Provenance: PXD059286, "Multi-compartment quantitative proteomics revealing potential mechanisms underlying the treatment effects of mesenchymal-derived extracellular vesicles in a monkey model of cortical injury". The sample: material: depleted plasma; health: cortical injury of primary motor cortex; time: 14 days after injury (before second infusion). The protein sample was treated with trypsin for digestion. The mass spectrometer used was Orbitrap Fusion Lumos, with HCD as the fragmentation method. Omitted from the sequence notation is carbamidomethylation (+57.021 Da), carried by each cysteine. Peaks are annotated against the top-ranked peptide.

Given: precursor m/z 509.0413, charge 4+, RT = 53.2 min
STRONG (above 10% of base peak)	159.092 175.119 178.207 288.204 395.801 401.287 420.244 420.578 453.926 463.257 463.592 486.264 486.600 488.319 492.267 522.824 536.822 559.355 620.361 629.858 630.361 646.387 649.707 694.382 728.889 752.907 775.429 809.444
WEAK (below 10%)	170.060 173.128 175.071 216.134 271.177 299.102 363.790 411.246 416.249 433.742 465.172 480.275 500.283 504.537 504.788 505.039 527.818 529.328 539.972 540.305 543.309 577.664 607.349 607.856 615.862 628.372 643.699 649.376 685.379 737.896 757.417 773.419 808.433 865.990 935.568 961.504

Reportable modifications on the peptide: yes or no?
No modification to report.

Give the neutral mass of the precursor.
The value is 2032.136 Da, the product of (m/z − 1.00728) and 4.

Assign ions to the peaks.
175.119	y1 +R
288.204	y2 +L
401.287	y3 +L
488.319	y4 +S
559.355	y5 +A
646.387	y6 +S
775.429	y7 +E
961.504	y8 +W
752.907	y12++
809.444	y13++ +I
539.972	y13+++
865.990	y14++ +I
577.664	y14+++
620.361	y15+++ +K
649.376	y16+++ +S
175.071	b2 +SS
416.249	b4 +KI
529.328	b5 +I
935.568	b8 +HRI
536.822	b9++ +H
629.858	b10++ +W
420.244	b10+++
694.382	b11++ +E
463.257	b11+++
737.896	b12++ +S
492.267	b12+++
773.419	b13++ +A
271.177	y2-NH3
628.372	y6-H2O
757.417	y7-H2O
527.818	b9-H2O++
685.379	b11-H2O++
728.889	b12-H2O++
504.537	precursor-H2O++++
504.788	precursor-NH3++++
216.134	int. SK
159.092	Imm-W
420.578	b10+++ isotope
463.592	b11+++ isotope
505.039	precursor-NH3++++ isotope
540.305	y13+++ isotope
630.361	b10++ isotope
649.707	y16+++ isotope

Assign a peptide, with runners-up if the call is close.
SSKIIHRIHWESASLLR
ID confidence: very high, 99%

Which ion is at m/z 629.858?
It is b10++ at m/z 629.858: the first 10 residues (SSKIIHRIHW), charge 2+.